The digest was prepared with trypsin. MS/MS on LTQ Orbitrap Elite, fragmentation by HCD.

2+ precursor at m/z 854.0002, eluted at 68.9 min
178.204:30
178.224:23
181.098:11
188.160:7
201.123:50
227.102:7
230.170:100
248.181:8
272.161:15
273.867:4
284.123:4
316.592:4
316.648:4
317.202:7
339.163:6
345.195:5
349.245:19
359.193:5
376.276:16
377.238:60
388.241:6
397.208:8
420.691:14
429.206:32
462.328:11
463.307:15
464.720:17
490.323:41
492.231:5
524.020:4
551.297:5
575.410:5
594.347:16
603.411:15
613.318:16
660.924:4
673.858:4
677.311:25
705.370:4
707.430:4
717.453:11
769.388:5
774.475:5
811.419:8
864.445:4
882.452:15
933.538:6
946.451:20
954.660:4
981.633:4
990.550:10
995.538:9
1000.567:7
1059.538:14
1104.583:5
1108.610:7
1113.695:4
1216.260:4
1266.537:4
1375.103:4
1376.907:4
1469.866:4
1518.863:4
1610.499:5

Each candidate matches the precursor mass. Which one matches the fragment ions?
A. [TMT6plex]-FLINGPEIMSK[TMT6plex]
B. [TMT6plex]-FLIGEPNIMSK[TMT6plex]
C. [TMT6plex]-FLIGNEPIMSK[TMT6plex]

A

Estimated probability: 99%
Fragment ions: tag ion (230.170); internal-GPE (284.123); a_1 (349.245); y_1 (376.276); b_1 (377.238); internal-GPEI (397.208); a_2 (462.328); y_2 (463.307); b_2 (490.323); a_3 (575.410); y_3 (594.347); b_3 (603.411); y_4 (707.430); b_4 (717.453); b_5 (774.475); y_6 (933.538); y_7 (990.550); b_7 (1000.567); y_8 (1104.583)